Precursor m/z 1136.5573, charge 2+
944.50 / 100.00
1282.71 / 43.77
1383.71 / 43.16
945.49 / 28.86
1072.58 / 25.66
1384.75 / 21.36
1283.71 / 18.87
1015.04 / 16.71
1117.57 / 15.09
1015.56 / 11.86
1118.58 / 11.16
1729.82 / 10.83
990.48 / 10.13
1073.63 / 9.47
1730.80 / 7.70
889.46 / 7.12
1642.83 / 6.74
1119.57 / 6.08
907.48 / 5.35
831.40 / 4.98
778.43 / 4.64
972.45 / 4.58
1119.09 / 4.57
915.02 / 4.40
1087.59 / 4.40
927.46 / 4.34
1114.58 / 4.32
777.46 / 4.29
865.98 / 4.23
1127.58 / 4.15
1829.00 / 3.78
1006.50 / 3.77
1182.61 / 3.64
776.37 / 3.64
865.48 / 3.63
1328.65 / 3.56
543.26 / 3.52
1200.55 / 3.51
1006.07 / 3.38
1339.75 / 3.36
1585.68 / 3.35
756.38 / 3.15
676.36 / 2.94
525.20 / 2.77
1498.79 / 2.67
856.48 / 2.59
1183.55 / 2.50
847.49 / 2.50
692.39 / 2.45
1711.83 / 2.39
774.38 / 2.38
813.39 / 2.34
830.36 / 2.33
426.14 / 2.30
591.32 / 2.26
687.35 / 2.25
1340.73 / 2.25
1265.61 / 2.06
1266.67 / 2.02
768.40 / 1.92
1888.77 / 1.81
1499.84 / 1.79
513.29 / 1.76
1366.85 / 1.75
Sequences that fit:
* AGDTVVSGSDTPIKPGNC(cam)MPLR (confident, 99%)
Modified residues: carbamidomethylation on C18
Chemical formula: C94H158N28O33S2
Monoisotopic mass: 2271.0988 Da
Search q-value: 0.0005
Source protein: Large ribosomal subunit protein uL2 (rplB, A0A1E7YR22)
Residues: 112-133
Precursor neutral mass: 2271.100 Da
Assigned peaks:
944.50 / 100.00 (y8)
1282.71 / 43.77 (y11)
1383.71 / 43.16 (y12)
945.49 / 28.86 (y8 13C)
1072.58 / 25.66 (y9)
1384.75 / 21.36 (y12 13C)
1283.71 / 18.87 (y11 13C)
1015.04 / 16.71 (y19(2+))
1117.57 / 15.09 (unassigned)
1015.56 / 11.86 (unassigned)
1118.58 / 11.16 (unassigned)
1729.82 / 10.83 (y16)
990.48 / 10.13 (b11)
1073.63 / 9.47 (y9 13C)
1730.80 / 7.70 (y16 13C)
889.46 / 7.12 (b10)
1642.83 / 6.74 (y15)
1119.57 / 6.08 (unassigned)
907.48 / 5.35 (unassigned)
831.40 / 4.98 (unassigned)
778.43 / 4.64 (unassigned)
972.45 / 4.58 (b11-18)
1119.09 / 4.57 (unassigned)
915.02 / 4.40 (y17(2+))
1087.59 / 4.40 (b12)
927.46 / 4.34 (y8-17)
1114.58 / 4.32 (unassigned)
777.46 / 4.29 (unassigned)
865.98 / 4.23 (unassigned)
1127.58 / 4.15 (precursor-18(2+))
1829.00 / 3.78 (y17)
1006.50 / 3.77 (unassigned)
1182.61 / 3.64 (b13-18)
776.37 / 3.64 (unassigned)
865.48 / 3.63 (y16(2+))
1328.65 / 3.56 (b14)
543.26 / 3.52 (b6)
1200.55 / 3.51 (b13)
1006.07 / 3.38 (y19-18(2+))
1339.75 / 3.36 (unassigned)
1585.68 / 3.35 (y14)
756.38 / 3.15 (b9-18)
676.36 / 2.94 (y5)
525.20 / 2.77 (b6-18)
1498.79 / 2.67 (y13)
856.48 / 2.59 (y16-18(2+))
1183.55 / 2.50 (b13-18 13C)
847.49 / 2.50 (y7)
692.39 / 2.45 (y12(2+))
1711.83 / 2.39 (y16-18)
774.38 / 2.38 (b9)
813.39 / 2.34 (unassigned)
830.36 / 2.33 (y7-17)
426.14 / 2.30 (b5-18)
591.32 / 2.26 (unassigned)
687.35 / 2.25 (b8)
1340.73 / 2.25 (unassigned)
1265.61 / 2.06 (y11-17)
1266.67 / 2.02 (y11-17 13C)
768.40 / 1.92 (unassigned)
1888.77 / 1.81 (unassigned)
1499.84 / 1.79 (y13 13C)
513.29 / 1.76 (unassigned)
1366.85 / 1.75 (unassigned)

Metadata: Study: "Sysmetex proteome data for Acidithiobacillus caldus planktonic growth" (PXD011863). The sample analysed here came from Acidithiobacillus caldus. Sample details: material: planktonic cells. Cleavage enzyme: trypsin. The instrument used was LTQ Orbitrap Elite. Low-resolution MS/MS; allow 0.5 m/z on fragment masses.